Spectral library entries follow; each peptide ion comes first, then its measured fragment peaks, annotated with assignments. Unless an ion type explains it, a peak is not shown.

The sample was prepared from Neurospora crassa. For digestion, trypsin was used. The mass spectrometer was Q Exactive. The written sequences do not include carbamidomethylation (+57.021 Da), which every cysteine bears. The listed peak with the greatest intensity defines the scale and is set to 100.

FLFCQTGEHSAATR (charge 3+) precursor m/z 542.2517
101.072 5 imm Q
110.072 21 imm H
120.081 100 imm F
133.043 5 imm C(cam)
165.103 18 y3-H2O++
175.119 8 y1
233.165 37 a2
261.160 9 b2
289.097 6 internal CQ
308.107 8 internal FC
347.205 4 y3
418.241 4 y4
505.276 18 y5
520.249 4 y10-H2O++
520.743 8 y10-NH3++
642.333 17 y6
828.397 15 y8
929.447 16 y9
1040.479 4 y10-NH3
1057.496 6 y10
Assignment confidence: 90%

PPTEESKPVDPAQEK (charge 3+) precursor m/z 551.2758
101.072 5 imm Q
129.103 100 y1-H2O
130.087 10 y1-NH3
147.113 10 y1
258.145 3 y2-H2O
276.157 3 y2
297.158 10 internal PAQ
312.156 8 internal PVD
386.204 5 y3-H2O
387.187 5 y3-NH3
425.204 6 b4
426.199 8 internal PAQE
442.232 6 y8++
457.194 5 internal PTEE
475.253 6 y4
554.244 6 b5
572.306 55 y5
687.329 12 y6
769.375 13 b7
786.392 3 y7
883.454 13 y8
Assignment confidence: 98%

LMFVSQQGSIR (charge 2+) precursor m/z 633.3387
101.072 10 imm Q
104.053 6 imm M
120.081 69 imm F
158.093 6 y1-NH3
175.119 32 y1
216.098 8 internal SQ
217.138 75 a2
219.150 30 internal FV-CO
245.132 64 b2
247.146 9 internal FV
279.118 9 internal MF
392.202 13 b3
432.258 15 y4
543.292 6 y5-NH3
560.318 18 y5
688.374 11 y6
758.382 8 y7-NH3
775.407 100 y7
874.477 45 y8
1021.546 58 y9
Assignment confidence: 99%